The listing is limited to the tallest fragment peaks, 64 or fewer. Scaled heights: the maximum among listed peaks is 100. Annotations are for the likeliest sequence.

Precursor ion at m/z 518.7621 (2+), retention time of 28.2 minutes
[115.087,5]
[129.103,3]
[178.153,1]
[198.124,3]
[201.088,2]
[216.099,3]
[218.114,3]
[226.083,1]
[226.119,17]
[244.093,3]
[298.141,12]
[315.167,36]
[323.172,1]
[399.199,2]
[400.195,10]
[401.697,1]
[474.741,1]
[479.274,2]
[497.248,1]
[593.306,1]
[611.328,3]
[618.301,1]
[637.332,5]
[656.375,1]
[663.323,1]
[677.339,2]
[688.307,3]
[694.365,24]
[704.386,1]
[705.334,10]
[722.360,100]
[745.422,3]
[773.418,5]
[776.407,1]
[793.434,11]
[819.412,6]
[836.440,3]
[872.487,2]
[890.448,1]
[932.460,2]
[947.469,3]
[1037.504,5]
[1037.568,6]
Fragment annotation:
198.12,internal-PQ-CO
201.09,y_2-NH3+
216.10,a_2+
218.11,y_2+
226.08,b_2-H2O+
226.12,internal-PQ
244.09,b_2+
298.14,y_3-NH3+
315.17,y_3+
323.17,internal-PPQ
400.20,b_3+
401.70,b_7-NH3++
479.27,internal-RPPQ
497.25,b_4+
637.33,y_6+
694.37,a_6+
705.33,b_6-NH3+
722.36,b_6+
776.41,y_7-NH3+
793.43,y_7+
819.41,b_7+
947.47,b_8+
Peptide: NERPPQPQA
Posterior probability: 99%
Modified residues: none | Chemical formula: C43H69N15O15 | Calculated monoisotopic mass: 1035.5098 Da | Bonds covered: 6 of 8 | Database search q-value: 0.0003 | Source protein: Chondroitin sulfate proteoglycan 4 (CSPG4, Q6UVK1) | Species: Homo sapiens | Measured neutral mass: 1035.510 Da | Order taken from the database: N1-E2, P5-Q6

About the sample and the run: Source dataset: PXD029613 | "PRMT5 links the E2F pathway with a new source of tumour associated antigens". Source species: Homo sapiens. Take into account that no protease digestion was applied to these peptides. Instrument = Orbitrap Fusion Lumos.